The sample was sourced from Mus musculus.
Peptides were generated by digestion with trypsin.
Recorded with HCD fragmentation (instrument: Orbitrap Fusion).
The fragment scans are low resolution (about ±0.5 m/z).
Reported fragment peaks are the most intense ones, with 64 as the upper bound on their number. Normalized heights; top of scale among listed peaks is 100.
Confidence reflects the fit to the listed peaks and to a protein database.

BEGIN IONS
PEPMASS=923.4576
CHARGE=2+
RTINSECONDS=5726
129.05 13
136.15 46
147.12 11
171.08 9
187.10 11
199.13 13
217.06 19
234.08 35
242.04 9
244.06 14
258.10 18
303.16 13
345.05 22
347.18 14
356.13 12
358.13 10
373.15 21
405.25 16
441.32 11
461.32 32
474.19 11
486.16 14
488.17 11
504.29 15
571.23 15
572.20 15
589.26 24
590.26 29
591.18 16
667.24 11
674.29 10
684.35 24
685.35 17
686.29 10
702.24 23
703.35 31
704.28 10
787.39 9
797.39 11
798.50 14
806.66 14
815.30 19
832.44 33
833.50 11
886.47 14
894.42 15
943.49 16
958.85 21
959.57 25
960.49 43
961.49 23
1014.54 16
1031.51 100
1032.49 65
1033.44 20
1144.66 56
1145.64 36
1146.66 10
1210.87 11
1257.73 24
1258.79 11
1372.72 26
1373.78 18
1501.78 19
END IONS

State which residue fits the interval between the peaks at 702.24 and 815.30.
Observed 113.06, residue mass 113.08, matched to leucine or isoleucine (L/I).

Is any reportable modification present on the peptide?
No, none to report.

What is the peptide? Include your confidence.
TDQEDLLAQELENLSK
Match probability: 0.99
Other contenders: none

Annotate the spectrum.
  147.12 y1 +K
  234.08 y2 +S
  347.18 y3 +L
  461.32 y4 +N
  590.26 y5 +E
  703.35 y6 +L
  832.44 y7 +E
  960.49 y8 +Q
  1031.51 y9 +A
  1144.66 y10 +L
  1257.73 y11 +L
  1372.72 y12 +D
  1501.78 y13 +E
  217.06 b2 +TD
  345.05 b3 +Q
  474.19 b4 +E
  589.26 b5 +D
  702.24 b6 +L
  815.30 b7 +L
  886.47 b8 +A
  129.05 y1-H2O
  943.49 y8-NH3
  199.13 b2-H2O
  571.23 b5-H2O
  684.35 b6-H2O
  797.39 b7-H2O
  674.29 a6
  787.39 a7
  1014.54 b9 or y9-NH3
  704.28 y6+i
  833.50 y7+i
  961.49 y8+i
  1032.49 y9+i
  1145.64 y10+i
  1258.79 y11+i
  1373.78 y12+i